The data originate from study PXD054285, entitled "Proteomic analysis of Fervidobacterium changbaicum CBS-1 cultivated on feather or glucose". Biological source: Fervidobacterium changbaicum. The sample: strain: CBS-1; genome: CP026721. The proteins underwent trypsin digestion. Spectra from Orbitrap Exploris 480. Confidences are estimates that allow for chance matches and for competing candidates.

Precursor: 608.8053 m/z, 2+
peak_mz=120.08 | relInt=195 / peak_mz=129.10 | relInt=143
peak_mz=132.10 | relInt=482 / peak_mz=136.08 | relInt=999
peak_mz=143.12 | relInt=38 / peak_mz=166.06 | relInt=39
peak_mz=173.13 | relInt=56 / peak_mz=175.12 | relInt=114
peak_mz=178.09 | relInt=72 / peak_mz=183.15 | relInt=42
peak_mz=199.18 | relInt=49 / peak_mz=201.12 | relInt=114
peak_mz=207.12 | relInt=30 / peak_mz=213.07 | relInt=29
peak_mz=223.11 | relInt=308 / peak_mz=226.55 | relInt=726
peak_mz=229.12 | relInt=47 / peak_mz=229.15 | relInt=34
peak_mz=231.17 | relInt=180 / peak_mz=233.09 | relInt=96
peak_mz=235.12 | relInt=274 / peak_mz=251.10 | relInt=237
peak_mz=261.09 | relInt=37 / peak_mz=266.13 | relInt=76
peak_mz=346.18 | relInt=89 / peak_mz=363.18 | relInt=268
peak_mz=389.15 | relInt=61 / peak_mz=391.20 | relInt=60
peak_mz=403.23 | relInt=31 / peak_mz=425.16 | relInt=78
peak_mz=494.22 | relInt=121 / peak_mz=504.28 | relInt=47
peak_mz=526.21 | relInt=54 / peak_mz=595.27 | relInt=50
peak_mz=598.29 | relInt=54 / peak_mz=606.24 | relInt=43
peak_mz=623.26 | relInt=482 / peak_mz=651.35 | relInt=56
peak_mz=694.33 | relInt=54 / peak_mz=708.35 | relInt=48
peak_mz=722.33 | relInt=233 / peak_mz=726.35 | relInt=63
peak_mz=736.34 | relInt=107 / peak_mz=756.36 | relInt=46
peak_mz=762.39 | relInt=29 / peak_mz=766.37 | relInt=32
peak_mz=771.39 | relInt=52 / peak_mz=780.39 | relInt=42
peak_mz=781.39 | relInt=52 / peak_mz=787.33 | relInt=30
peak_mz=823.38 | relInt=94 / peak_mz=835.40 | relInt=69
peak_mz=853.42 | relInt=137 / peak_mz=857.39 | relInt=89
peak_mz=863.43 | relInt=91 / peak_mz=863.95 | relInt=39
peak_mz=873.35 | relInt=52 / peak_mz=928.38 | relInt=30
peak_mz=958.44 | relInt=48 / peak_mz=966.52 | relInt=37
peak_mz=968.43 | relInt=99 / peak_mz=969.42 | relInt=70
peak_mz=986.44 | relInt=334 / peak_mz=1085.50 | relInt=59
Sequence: YSIPHQMEVL 99%
Molecular formula: C55H85N13O16S; Error: +0.2 ppm; Protein match: M42 family peptidase (CBS1_07220, A0AAE5XCM4); Protein positions: 269-278; Organism: Fervidobacterium changbaicum; Neutral mass: 1215.596 Da; Specificity: one end was not made by the enzyme; Stretches of unproven order: Y1-S2
Interpreted peaks:
peak_mz=120.08 | relInt=195 | ion=unknown / peak_mz=129.10 | relInt=143 | ion=unknown
peak_mz=132.10 | relInt=482 | ion=y1 / peak_mz=136.08 | relInt=999 | ion=imm(Y)
peak_mz=143.12 | relInt=38 | ion=unknown / peak_mz=166.06 | relInt=39 | ion=unknown
peak_mz=173.13 | relInt=56 | ion=int SI-CO / peak_mz=175.12 | relInt=114 | ion=unknown
peak_mz=178.09 | relInt=72 | ion=unknown / peak_mz=183.15 | relInt=42 | ion=unknown
peak_mz=199.18 | relInt=49 | ion=unknown / peak_mz=201.12 | relInt=114 | ion=int SI
peak_mz=207.12 | relInt=30 | ion=int PH-CO / peak_mz=213.07 | relInt=29 | ion=unknown
peak_mz=223.11 | relInt=308 | ion=a2 / peak_mz=226.55 | relInt=726 | ion=unknown
peak_mz=229.12 | relInt=47 | ion=int EV / peak_mz=229.15 | relInt=34 | ion=unknown
peak_mz=231.17 | relInt=180 | ion=y2 / peak_mz=233.09 | relInt=96 | ion=b2-H2O
peak_mz=235.12 | relInt=274 | ion=int PH / peak_mz=251.10 | relInt=237 | ion=b2
peak_mz=261.09 | relInt=37 | ion=int ME / peak_mz=266.13 | relInt=76 | ion=int HQ
peak_mz=346.18 | relInt=89 | ion=b3-H2O / peak_mz=363.18 | relInt=268 | ion=int PHQ
peak_mz=389.15 | relInt=61 | ion=int QME / peak_mz=391.20 | relInt=60 | ion=unknown
peak_mz=403.23 | relInt=31 | ion=unknown / peak_mz=425.16 | relInt=78 | ion=unknown
peak_mz=494.22 | relInt=121 | ion=int PHQM / peak_mz=504.28 | relInt=47 | ion=unknown
peak_mz=526.21 | relInt=54 | ion=int HQME / peak_mz=595.27 | relInt=50 | ion=unknown
peak_mz=598.29 | relInt=54 | ion=b5 / peak_mz=606.24 | relInt=43 | ion=unknown
peak_mz=623.26 | relInt=482 | ion=int PHQME / peak_mz=651.35 | relInt=56 | ion=unknown
peak_mz=694.33 | relInt=54 | ion=unknown / peak_mz=708.35 | relInt=48 | ion=b6-H2O
peak_mz=722.33 | relInt=233 | ion=int PHQMEV / peak_mz=726.35 | relInt=63 | ion=b6
peak_mz=736.34 | relInt=107 | ion=unknown / peak_mz=756.36 | relInt=46 | ion=y6
peak_mz=762.39 | relInt=29 | ion=unknown / peak_mz=766.37 | relInt=32 | ion=unknown
peak_mz=771.39 | relInt=52 | ion=unknown / peak_mz=780.39 | relInt=42 | ion=unknown
peak_mz=781.39 | relInt=52 | ion=unknown / peak_mz=787.33 | relInt=30 | ion=unknown
peak_mz=823.38 | relInt=94 | ion=unknown / peak_mz=835.40 | relInt=69 | ion=y7-H2O
peak_mz=853.42 | relInt=137 | ion=y7 / peak_mz=857.39 | relInt=89 | ion=b7
peak_mz=863.43 | relInt=91 | ion=unknown / peak_mz=863.95 | relInt=39 | ion=unknown
peak_mz=873.35 | relInt=52 | ion=unknown / peak_mz=928.38 | relInt=30 | ion=unknown
peak_mz=958.44 | relInt=48 | ion=a8 / peak_mz=966.52 | relInt=37 | ion=y8
peak_mz=968.43 | relInt=99 | ion=b8-H2O / peak_mz=969.42 | relInt=70 | ion=b8-NH3
peak_mz=986.44 | relInt=334 | ion=b8 / peak_mz=1085.50 | relInt=59 | ion=b9